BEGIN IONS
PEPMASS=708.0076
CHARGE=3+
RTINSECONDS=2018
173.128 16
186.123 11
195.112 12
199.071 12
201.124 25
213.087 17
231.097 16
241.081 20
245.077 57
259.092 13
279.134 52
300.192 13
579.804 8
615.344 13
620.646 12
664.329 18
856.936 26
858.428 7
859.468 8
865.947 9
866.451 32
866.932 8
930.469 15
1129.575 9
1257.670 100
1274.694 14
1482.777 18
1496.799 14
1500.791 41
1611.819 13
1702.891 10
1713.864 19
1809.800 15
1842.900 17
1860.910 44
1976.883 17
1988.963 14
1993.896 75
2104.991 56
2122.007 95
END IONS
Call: KGKWERPFEVKDTEEED
Confidence: very high, 99%
Modified residues: none
Share of listed intensity explained: 59%
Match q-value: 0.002
Taxon: Homo sapiens
Observed mass: 2121.001 Da
Order taken from the database: K3-E9, K11-D12, T13-E14
Fragment assignments: 186.123: b2+, 213.087: internal TE-H2O, 231.097: internal TE, 241.081: internal EE-H2O, 245.077: y2-H2O+, 259.092: internal EE, 579.804: b9++, 856.936: b14-H2O++, 865.947: b14++, 930.469: b15++, 1257.670: b10+, 1482.777: b12-H2O+, 1500.791: b12+, 1713.864: b14-NH3+, 1842.900: b15-NH3+, 1976.883: y16-NH3+, 1988.963: b16+, 1993.896: y16+, 2122.007: p+

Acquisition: Organism(s): Homo sapiens. Take into account that no protease digestion was applied to these peptides. Mass spectrometer used: Q Exactive HF.